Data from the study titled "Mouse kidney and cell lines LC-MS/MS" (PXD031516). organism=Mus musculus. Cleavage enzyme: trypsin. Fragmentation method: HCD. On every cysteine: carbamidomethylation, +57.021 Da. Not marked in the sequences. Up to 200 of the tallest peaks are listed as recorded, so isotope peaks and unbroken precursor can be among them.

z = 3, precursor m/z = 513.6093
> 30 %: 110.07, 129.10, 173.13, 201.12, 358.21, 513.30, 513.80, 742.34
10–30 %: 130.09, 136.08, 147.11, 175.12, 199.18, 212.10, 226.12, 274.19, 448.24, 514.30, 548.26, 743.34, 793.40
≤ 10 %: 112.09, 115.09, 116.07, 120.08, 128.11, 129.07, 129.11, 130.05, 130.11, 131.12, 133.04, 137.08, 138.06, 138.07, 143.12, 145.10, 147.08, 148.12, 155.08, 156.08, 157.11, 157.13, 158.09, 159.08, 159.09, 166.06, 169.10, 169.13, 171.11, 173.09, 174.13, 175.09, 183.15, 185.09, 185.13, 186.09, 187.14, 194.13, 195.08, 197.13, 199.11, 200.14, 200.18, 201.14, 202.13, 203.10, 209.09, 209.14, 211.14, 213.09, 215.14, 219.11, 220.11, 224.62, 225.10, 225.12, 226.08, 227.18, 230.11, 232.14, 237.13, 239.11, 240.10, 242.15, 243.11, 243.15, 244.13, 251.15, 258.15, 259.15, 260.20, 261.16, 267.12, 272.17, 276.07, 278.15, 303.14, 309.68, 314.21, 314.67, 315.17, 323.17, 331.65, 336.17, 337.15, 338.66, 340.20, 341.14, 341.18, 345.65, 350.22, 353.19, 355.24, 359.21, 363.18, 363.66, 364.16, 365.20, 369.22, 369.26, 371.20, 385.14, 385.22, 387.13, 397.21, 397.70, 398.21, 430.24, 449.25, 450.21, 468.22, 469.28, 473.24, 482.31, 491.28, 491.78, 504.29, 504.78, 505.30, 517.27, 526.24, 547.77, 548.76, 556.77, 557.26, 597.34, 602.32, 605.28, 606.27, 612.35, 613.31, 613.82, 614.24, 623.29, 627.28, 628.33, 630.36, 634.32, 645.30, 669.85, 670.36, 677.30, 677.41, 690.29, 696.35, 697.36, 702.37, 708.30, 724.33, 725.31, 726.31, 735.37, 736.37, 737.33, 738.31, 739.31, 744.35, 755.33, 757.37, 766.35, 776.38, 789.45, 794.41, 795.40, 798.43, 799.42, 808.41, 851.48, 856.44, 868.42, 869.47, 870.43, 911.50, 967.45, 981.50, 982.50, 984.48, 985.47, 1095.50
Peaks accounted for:
147.11 → y1 +K
261.16 → y2 +N
358.21 → y3 +P
473.24 → y4 +D
742.34 → y7 +PGD
870.43 → y8 +K
984.48 → y9 +N
556.77 → y10++ +Q
613.31 → y11++ +I
669.85 → y12++ +L
201.12 → b2 +SL
314.21 → b3 +L
129.10 → y1-H2O
130.09 → y1-NH3
243.15 → y2-H2O
244.13 → y2-NH3
340.20 → y3-H2O
341.18 → y3-NH3
627.28 → y6-H2O
724.33 → y7-H2O
725.31 → y7-NH3
967.45 → y9-NH3
1095.50 → y10-NH3
547.77 → y10-H2O++
173.13 → a2
355.24 → int(LIQ)
385.14 → int(PGDD)
469.28 → int(LIQN)
148.12 → y1 13C
174.13 → a2 13C
202.13 → b2 13C
359.21 → y3 13C
613.82 → y11++ 13C
670.36 → y12++ 13C
743.34 → y7 13C
744.35 → y7 13C2
Proposed sequence: SLLIQNKPGDDPNK
Assignment confidence: 0.99
Chemical formula: C66H111N19O23
Calculated mass: 1537.8100 Da
Precursor mass error: -2.6 ppm
Explained intensity: 36%
Backbone bonds with an ion: 10 of 13
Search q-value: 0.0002
Protein match: Nuclear pore complex protein Nup214 (Nup214, Q80U93)
Location: 66-79
Taxon: Mus musculus
Observed mass: 1537.806 Da
Residues the ladder does not order: S1-L2, P8-D10